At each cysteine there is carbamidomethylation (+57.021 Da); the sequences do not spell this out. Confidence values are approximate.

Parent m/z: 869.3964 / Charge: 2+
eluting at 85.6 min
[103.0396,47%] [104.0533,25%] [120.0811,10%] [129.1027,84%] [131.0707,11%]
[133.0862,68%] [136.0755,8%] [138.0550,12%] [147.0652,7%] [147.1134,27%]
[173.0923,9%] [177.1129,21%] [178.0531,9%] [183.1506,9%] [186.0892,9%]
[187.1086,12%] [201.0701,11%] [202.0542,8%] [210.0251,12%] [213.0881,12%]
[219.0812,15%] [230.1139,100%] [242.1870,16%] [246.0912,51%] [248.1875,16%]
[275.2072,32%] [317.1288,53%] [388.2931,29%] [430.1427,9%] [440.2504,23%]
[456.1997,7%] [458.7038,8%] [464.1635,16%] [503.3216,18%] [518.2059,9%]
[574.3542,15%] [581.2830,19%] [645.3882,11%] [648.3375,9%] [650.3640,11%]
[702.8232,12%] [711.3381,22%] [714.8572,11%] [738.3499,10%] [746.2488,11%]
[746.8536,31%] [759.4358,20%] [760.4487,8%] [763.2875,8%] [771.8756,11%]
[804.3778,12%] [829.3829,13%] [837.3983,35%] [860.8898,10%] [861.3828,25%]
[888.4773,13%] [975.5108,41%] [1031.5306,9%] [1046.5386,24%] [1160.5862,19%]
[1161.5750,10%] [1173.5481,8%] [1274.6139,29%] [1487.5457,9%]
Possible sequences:
1. MNAM(+15.99)NNASENAADLKK, 0.99
Modifications: oxidation on M4; Calculated mass: 1736.7822 Da; Precursor error: -2.3 ppm; Cleavages seen: 14 of 15; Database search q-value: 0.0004; Measured neutral mass: 1736.778 Da; Residues the ladder does not order: M1-N2
Ion assignments:
[103.0396,47%](unknown) [104.0533,25%](M immonium) [120.0811,10%](unknown) [129.1027,84%](y(1)-H2O) [131.0707,11%](unknown)
[133.0862,68%](unknown) [136.0755,8%](unknown) [138.0550,12%](unknown) [147.0652,7%](unknown) [147.1134,27%](y(1))
[173.0923,9%](unknown) [177.1129,21%](unknown) [178.0531,9%](unknown) [183.1506,9%](unknown) [186.0892,9%](internal NA)
[187.1086,12%](unknown) [201.0701,11%](unknown) [202.0542,8%](unknown) [210.0251,12%](unknown) [213.0881,12%](unknown)
[219.0812,15%](internal AM(+15.99)) [230.1139,100%](unknown) [242.1870,16%](internal LK) [246.0912,51%](b(2)) [248.1875,16%](unknown)
[275.2072,32%](y(2)) [317.1288,53%](b(3)) [388.2931,29%](y(3)) [430.1427,9%](unknown) [440.2504,23%](unknown)
[456.1997,7%](unknown) [458.7038,8%](unknown) [464.1635,16%](b(4)) [503.3216,18%](y(4)) [518.2059,9%](unknown)
[574.3542,15%](y(5)) [581.2830,19%](unknown) [645.3882,11%](y(6)) [648.3375,9%](unknown) [650.3640,11%](unknown)
[702.8232,12%](y(13)-NH3++) [711.3381,22%](y(13)++) [714.8572,11%](y(14)-CH4SO++) [738.3499,10%](y(14)-NH3++) [746.2488,11%](b(7)-NH3)
[746.8536,31%](y(14)++) [759.4358,20%](y(7)) [760.4487,8%](unknown) [763.2875,8%](b(7)) [771.8756,11%](unknown)
[804.3778,12%](unknown) [829.3829,13%](unknown) [837.3983,35%](precursor-CH4SO++) [860.8898,10%](precursor-NH3++) [861.3828,25%](unknown)
[888.4773,13%](y(8)) [975.5108,41%](y(9)) [1031.5306,9%](unknown) [1046.5386,24%](y(10)) [1160.5862,19%](y(11))
[1161.5750,10%](unknown) [1173.5481,8%](unknown) [1274.6139,29%](y(12)) [1487.5457,9%](unknown)

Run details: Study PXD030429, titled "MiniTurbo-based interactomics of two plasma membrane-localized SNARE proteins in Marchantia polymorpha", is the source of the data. Species: Marchantia polymorpha. The study sets up miniTurbo-based proximity biotin labelling in the liverwort Marchantia polymorpha, using the plasma membrane SNARE proteins MpSYP12A and MpSYP13B as baits. Streptavidin pulldowns are compared with a Myc co-immunoprecipitation approach to identify candidate interactors of each SNARE. The proteins had been digested by trypsin. The instrument was Q Exactive, and the fragmentation method was HCD.